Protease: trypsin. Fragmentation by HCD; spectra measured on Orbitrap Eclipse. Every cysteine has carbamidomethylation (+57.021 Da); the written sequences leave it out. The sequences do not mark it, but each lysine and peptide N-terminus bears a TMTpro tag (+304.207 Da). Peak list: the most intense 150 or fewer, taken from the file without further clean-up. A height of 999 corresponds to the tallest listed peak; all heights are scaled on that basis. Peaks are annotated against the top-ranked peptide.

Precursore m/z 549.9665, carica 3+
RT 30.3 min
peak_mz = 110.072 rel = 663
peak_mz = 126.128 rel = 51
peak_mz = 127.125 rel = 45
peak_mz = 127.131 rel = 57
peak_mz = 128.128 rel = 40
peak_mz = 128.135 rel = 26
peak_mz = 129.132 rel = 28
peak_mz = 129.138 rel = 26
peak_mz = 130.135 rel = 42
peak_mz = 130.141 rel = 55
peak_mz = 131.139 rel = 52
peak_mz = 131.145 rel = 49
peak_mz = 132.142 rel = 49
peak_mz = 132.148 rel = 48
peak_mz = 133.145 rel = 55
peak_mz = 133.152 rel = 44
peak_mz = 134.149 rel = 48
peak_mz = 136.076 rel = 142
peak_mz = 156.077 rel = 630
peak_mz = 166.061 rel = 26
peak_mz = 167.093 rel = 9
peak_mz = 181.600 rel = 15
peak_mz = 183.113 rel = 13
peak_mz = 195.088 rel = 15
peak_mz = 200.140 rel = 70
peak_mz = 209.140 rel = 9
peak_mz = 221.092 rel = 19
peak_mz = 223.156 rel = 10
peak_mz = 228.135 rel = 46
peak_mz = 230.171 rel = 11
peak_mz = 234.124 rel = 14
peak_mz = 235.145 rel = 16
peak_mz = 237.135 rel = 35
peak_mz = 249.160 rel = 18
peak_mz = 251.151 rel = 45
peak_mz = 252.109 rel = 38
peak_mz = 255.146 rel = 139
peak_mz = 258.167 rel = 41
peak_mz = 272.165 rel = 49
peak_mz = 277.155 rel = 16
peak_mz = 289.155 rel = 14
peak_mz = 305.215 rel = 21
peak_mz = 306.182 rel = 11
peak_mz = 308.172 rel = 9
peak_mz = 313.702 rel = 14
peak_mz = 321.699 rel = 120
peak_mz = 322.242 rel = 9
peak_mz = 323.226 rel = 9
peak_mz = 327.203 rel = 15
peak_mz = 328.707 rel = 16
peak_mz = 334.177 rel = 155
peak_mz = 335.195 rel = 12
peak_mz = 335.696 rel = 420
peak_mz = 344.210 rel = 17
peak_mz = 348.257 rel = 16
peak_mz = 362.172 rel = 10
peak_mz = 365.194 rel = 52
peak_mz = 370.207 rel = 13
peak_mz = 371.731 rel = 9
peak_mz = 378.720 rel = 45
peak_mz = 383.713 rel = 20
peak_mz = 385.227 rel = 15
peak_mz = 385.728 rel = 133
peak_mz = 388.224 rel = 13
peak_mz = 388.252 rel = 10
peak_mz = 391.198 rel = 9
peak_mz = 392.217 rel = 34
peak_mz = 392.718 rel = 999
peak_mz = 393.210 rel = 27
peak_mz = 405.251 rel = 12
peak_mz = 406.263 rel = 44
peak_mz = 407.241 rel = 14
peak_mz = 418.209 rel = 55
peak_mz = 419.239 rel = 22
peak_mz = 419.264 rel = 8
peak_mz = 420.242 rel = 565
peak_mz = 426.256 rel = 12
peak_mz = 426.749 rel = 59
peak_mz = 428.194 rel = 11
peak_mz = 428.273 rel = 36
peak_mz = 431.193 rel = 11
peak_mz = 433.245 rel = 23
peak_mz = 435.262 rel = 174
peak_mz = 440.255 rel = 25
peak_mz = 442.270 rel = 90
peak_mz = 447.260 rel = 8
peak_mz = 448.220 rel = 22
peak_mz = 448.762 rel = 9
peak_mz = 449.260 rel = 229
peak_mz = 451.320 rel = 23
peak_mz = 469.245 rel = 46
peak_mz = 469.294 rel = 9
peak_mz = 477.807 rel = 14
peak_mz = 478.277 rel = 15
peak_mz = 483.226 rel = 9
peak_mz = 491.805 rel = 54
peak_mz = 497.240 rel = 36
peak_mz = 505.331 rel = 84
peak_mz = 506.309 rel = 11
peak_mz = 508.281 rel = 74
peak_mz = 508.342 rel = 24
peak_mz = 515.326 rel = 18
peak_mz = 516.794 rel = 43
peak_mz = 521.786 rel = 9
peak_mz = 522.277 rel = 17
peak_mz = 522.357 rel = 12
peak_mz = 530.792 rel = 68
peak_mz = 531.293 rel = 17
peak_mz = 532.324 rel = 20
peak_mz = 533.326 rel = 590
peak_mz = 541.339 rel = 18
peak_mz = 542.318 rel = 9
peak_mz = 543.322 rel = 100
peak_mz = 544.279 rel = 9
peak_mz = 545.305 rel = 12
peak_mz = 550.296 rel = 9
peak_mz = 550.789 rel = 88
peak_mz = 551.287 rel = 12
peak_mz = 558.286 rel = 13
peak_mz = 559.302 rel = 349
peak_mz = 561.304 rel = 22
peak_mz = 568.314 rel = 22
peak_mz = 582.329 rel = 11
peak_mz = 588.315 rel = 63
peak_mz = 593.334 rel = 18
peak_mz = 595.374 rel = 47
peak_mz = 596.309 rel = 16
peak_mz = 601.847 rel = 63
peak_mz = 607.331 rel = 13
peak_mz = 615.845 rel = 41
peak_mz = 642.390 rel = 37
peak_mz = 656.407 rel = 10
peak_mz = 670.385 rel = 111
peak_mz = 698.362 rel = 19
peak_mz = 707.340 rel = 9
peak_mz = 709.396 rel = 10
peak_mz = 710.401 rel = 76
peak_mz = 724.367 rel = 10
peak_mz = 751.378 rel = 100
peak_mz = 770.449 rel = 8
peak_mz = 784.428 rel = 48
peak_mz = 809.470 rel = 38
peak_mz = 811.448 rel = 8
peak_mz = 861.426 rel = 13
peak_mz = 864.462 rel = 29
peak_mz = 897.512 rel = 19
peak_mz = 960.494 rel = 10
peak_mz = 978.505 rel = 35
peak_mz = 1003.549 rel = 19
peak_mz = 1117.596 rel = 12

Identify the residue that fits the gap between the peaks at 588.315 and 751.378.
The spacing of 163.063 matches tyrosine (Y), whose residue mass is 163.063.

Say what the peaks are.
y1 +H (156.077) | y2 +V (255.146) | y3 +Y (418.209) | y5 +GL (588.315) | y6 +Y (751.378) | y7 +I (864.462) | y8 +N (978.505) | y9 2+ +H (558.286) | b1 +D (420.242) | b2 +I (533.326) | b3 +H (670.385) | b3 2+ (335.696) | b4 +N (784.428) | b4 2+ (392.718) | b5 +I (897.512) | b5 2+ (449.260) | b6 2+ +Y (530.792) | b7 +G (1117.596) | b7 2+ (559.302) | b8 2+ +L (615.845) | y2-H2O (237.135) | b4-H2O 2+ (383.713) | b5-H2O 2+ (440.255) | b6-H2O 2+ (521.786) | b6-NH3 2+ (522.277) | b8-NH3 2+ (607.331) | a2 (505.331) | a3 (642.390) | internal NI-CO (200.140) | internal YG (221.092) | internal IH-CO (223.156) | internal NI (228.135) | internal IY-CO (249.160) | internal IH (251.151) | internal HN (252.109) | internal IY (277.155) | internal IYG (334.177) | internal IHN (365.194) | internal NIY (391.198) | internal GLYV (433.245) | internal IYGL (447.260) | internal NIYG (448.220) | internal IHNI (478.277) | internal YGLY (497.240) | imm(H) (110.072) | imm(Y) (136.076) | tag ion (305.215) | reporter ion (126.128) | reporter ion (127.125) | reporter ion (127.131) | reporter ion (128.128) | reporter ion (128.135) | reporter ion (129.132) | reporter ion (129.138) | reporter ion (130.135) | reporter ion (130.141) | reporter ion (131.139) | reporter ion (131.145) | reporter ion (132.142) | reporter ion (132.148) | reporter ion (133.145) | reporter ion (133.152) | reporter ion (134.149) | b6 2+ 13C (531.293)

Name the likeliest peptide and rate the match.
  DIHNIYGLYVH | 0.99